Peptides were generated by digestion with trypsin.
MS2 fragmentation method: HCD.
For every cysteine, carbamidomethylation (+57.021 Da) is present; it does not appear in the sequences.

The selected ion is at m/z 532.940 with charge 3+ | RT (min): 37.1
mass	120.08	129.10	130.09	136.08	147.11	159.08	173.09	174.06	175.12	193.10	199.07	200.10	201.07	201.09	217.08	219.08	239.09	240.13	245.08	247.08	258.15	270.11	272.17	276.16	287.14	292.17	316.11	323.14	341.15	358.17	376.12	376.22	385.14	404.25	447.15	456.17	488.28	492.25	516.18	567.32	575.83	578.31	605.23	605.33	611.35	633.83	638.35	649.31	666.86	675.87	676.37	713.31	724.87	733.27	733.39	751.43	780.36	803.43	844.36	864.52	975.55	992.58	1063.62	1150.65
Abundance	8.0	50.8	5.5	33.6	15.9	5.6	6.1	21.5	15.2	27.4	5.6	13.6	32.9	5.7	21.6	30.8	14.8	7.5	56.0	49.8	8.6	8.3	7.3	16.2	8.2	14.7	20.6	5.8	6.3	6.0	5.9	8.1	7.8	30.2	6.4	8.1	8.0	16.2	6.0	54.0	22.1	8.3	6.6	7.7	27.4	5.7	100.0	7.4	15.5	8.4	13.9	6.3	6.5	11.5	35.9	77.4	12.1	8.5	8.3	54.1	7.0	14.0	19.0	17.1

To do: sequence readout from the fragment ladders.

Precursor m/z 532.940, charge 3+, neutral mass 1595.798 Da.

Start at 19.018 (water plus a proton) and follow the y series from the C-terminus:
y1 147.11: +128.09 = K
y2 276.16: +129.05 = E
y3 404.25: +128.09 = K
y4 567.32: +163.07 = Y
y5 638.35: +71.03 = A
y6 751.43: +113.08 = L/I
y7 864.52: +113.09 = L/I
y8 992.58: +128.06 = Q
y9 1063.62: +71.04 = A
y10 1150.65: +87.03 = S
From the last y ion to the intact peptide (MH+): 446.16 = an unassigned stretch

b series, reading in from the N-terminus, initial value a proton (1.007):
b2 247.08: +246.07 = a mass that would fit D + M
b3 376.12: +129.04 = E
b4 447.15: +71.03 = A
b6 605.23: +158.08 = a mass that would fit A + S, or G + T
b7 733.27: +128.04 = Q

The steps fix [246.07 Da]EASAQLLAYKEK, where a mass stands for residues that they leave open. L is written for L/I.

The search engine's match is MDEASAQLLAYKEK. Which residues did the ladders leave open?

The gap of 246.07 is MD, calculated 246.067.
The whole peptide comes to 1595.787 Da, against 1595.798 measured.

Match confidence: 0.99
Interpreted peaks:
y5 638.35
y6 751.43
internal-DE 245.08
y7 864.52
y4 567.32
y1-H2O 129.10
b2 247.08
y13++ 733.39
imm Y 136.08
a2 219.08
y3 404.25
y11++ 611.35
y10++ 575.83
internal-DE-CO 217.08
internal-DEA 316.11
y9 1063.62
y10 1150.65
internal-AYKE 492.25
y2 276.16
y1 147.11
y12-H2O++ 666.86
internal-YK 292.17
y8 992.58
internal-AQ 200.10
b7 733.27
y2-H2O 258.15
y12++ 675.87
internal-SAQ 287.14
y6++ 376.22
y8-NH3++ 488.28
y8-NH3 975.55
b6 605.23
y13-NH3++ 724.87
b4 447.15
internal-EA-CO 173.09
b5-H2O 516.18
internal-ASAQ 358.17
b3 376.12
internal-EA 201.09
internal-AS 159.08
y1-NH3 130.09